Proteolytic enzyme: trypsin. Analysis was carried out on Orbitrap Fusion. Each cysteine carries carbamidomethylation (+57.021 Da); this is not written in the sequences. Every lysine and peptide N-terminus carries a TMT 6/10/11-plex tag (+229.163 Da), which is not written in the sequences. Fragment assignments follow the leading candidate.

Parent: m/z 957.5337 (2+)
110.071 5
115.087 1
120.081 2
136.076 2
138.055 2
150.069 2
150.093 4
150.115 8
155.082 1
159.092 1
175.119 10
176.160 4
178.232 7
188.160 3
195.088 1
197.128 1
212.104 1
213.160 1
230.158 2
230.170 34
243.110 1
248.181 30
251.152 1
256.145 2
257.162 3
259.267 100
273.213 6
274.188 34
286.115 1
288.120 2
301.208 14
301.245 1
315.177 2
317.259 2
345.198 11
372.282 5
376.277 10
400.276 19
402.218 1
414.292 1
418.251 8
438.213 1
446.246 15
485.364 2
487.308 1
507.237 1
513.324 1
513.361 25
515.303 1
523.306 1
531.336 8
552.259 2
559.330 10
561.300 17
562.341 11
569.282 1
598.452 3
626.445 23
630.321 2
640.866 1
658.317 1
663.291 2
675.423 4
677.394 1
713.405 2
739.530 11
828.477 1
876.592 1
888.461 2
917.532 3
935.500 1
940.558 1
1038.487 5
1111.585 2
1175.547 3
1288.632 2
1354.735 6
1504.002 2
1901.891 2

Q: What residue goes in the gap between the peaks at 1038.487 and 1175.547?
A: The peaks are 137.060 apart, matching histidine (H) with residue mass 137.059.

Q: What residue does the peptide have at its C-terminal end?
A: Arginine, symbol R.

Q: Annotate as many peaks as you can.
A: y1 175.119 | y2 274.188 | y5 561.300 | y10 1038.487 | y11 1175.547 | y12 1288.632 | b1 301.208 | b2 400.276 | b3 513.361 | b4 626.445 | b5 739.530 | b6 876.592 | b11²⁺ 677.394 | y2-NH3 257.162 | y6-H2O 658.317 | a1 273.213 | a2 372.282 | a3 485.364 | a4 598.452 | internal-N(+0.98)TA 288.120 | H immonium 110.071 | F immonium 120.081 | intact tag 230.170

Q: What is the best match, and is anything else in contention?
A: AVLLLHGFTGN(+0.98)TADVR, probable

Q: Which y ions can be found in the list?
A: y1, y2, y5, y10, y11 and y12.